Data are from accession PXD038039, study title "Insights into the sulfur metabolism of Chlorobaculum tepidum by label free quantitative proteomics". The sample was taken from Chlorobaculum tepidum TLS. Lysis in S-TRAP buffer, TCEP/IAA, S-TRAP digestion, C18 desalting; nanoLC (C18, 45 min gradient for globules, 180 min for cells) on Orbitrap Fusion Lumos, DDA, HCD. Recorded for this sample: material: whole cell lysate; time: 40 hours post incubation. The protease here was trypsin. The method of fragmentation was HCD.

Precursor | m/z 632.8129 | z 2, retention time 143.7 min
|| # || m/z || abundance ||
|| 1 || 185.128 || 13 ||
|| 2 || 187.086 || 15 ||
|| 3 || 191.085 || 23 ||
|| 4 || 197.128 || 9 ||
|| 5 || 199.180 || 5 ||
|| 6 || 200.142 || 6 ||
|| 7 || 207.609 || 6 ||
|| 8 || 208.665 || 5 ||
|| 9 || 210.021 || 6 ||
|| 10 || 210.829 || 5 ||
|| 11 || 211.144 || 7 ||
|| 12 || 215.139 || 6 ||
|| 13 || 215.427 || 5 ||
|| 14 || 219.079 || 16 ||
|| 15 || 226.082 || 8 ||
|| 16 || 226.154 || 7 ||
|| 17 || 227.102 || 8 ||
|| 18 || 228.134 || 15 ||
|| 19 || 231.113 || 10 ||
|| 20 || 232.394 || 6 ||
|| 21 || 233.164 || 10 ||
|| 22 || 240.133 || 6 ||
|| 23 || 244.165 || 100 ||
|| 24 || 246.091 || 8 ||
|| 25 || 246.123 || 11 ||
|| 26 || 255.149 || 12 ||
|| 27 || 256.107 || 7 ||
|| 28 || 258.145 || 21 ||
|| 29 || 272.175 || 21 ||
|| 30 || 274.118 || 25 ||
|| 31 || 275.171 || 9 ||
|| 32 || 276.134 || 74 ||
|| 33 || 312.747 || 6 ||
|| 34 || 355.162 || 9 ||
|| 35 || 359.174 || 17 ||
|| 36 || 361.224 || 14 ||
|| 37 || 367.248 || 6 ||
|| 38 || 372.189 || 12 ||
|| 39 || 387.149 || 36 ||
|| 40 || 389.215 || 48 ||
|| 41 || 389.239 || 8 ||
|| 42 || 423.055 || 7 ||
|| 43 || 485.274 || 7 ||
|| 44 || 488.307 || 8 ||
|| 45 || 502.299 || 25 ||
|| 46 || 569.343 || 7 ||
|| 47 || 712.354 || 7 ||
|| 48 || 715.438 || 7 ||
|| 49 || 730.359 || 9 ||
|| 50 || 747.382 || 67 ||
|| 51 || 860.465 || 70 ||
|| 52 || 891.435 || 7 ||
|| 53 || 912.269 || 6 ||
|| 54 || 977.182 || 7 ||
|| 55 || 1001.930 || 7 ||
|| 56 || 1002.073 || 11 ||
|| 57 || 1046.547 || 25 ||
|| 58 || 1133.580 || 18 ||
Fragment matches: {"y2 +QK": 275.171, "y3 +N": 389.215, "y4 +L": 502.299, "y6 +NM": 747.382, "y7 +L": 860.465, "y8 +W": 1046.547, "y9 +S": 1133.580, "b2 +MS": 219.079, "y2-NH3": 258.145, "y3-NH3": 372.189, "y4-NH3": 485.274, "y6-NH3": 730.359, "b3-H2O": 387.149, "a2": 191.085, "internal LN": 228.134, "internal NM": 246.091, "internal SW-CO": 246.123, "internal SW-H2O": 256.107, "internal SW": 274.118, "internal LNM": 359.174}
Top candidate: MSWLNMLNQK - very high, 99%
PTMs: none
Error: +0.7 ppm
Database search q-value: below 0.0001
Protein's organism: Chlorobaculum tepidum
Order taken from the database: N5-M6, Q9-K10